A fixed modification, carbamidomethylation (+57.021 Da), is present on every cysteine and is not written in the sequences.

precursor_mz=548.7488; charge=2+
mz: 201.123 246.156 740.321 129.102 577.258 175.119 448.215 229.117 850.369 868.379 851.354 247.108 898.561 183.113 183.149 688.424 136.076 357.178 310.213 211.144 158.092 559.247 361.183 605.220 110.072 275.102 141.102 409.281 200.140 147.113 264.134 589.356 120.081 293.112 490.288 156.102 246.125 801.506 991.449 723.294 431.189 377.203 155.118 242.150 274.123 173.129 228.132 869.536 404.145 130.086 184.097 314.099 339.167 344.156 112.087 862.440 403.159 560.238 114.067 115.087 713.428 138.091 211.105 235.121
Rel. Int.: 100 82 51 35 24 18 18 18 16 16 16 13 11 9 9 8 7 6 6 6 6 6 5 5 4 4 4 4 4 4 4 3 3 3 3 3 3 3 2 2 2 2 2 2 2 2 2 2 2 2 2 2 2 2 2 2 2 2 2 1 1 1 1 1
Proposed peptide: DLQYESDAR, probability 99%
PTMs: none
Elemental formula: C45H69N13O19
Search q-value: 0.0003
Residues whose order the peaks leave open: D1-L2
Peak assignments: 201.123 a2; 246.156 y2; 740.321 y6; 577.258 y5; 175.119 y1; 448.215 y4; 229.117 b2; 850.369 y7-H2O; 868.379 y7; 136.076 Imm-Y; 357.178 b3; 158.092 y1-NH3; 559.247 y5-H2O; 361.183 y3; 275.102 int YE-H2O; 293.112 int YE; 723.294 y6-NH3; 431.189 y4-NH3; 242.150 int LQ; 339.167 b3-H2O; 344.156 y3-NH3; 112.087 Imm-R-NH3; 211.105 b2-H2O

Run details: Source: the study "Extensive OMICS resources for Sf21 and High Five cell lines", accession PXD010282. Organisms in this study: Spodoptera frugiperda and Trichoplusia ni. Enzymatic digestion was performed using trypsin. Note that fragments of known charge are reported as if singly charged.